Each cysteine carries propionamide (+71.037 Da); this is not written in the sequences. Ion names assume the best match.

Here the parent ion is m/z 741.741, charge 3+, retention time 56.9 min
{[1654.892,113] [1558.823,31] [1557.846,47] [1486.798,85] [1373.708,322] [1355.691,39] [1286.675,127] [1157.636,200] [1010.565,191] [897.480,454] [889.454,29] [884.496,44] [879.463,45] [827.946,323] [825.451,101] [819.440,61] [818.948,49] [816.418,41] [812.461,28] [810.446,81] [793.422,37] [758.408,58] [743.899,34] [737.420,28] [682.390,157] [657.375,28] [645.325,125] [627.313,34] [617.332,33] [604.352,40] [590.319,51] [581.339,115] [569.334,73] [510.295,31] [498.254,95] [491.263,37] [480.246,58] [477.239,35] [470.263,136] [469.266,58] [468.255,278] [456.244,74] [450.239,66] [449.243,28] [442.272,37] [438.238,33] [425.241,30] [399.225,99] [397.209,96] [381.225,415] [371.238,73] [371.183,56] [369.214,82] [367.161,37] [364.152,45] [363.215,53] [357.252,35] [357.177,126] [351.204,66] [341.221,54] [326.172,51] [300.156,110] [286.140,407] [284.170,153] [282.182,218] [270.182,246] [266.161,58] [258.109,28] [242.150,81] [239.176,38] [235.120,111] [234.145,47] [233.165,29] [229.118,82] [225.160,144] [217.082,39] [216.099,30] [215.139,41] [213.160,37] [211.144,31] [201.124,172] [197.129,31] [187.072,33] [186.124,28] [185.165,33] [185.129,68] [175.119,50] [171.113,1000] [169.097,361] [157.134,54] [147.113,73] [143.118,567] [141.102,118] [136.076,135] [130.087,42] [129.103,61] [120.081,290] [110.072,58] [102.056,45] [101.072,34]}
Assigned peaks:
147.11	y1
284.17	y2
381.23	y3
468.26	y4
581.34	y5
682.39	y6
810.45	y7
897.48	y8
449.24	y8^2
1010.57	y9
1157.64	y10
1286.68	y11
1373.71	y12
1486.80	y13
743.90	y13^2
1557.85	y14
1654.89	y15
827.95	y15^2
884.50	y16^2
171.11	b2
270.18	b3
341.22	b4
456.24	b5
569.33	b6
737.42	b8
129.10	y1-H2O
130.09	y1-NH3
266.16	y2-H2O
363.22	y3-H2O
793.42	y7-NH3
397.21	y7-NH3^2
879.46	y8-H2O
1355.69	y12-H2O
818.95	y15-H2O^2
819.44	y15-NH3^2
438.24	b5-H2O
143.12	a2
141.10	PA-CO internal
157.13	AL-CO internal
169.10	PA internal
185.13	AL internal
187.07	AD internal
197.13	TL-H2O internal
201.12	LS internal
211.14	LP internal
215.14	TL internal
216.10	SQ internal
217.08	SE internal
229.12	DL internal
235.12	PH internal
242.15	AVA internal
282.18	LPA internal
286.14	VAD internal
300.16	ADL internal
326.17	DLP internal
357.18	AVAD internal
364.15	SEF internal
369.21	PALS internal
399.23	VADL internal
477.24	LSEF internal
498.25	PALSE internal
645.33	PALSEF internal
101.07	Imm-Q
102.06	Imm-E
110.07	Imm-H
120.08	Imm-F
What it could be:
1. VAVADLPALSEFISQTLSPHK, 99%
Formula: C101H163N25O31; Intensity explained: 84%; Bonds covered: 19 of 20; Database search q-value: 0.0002; Stretches of unproven order: V1-A2

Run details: Enzymatic digestion was performed using trypsin. Instrument | Q Exactive.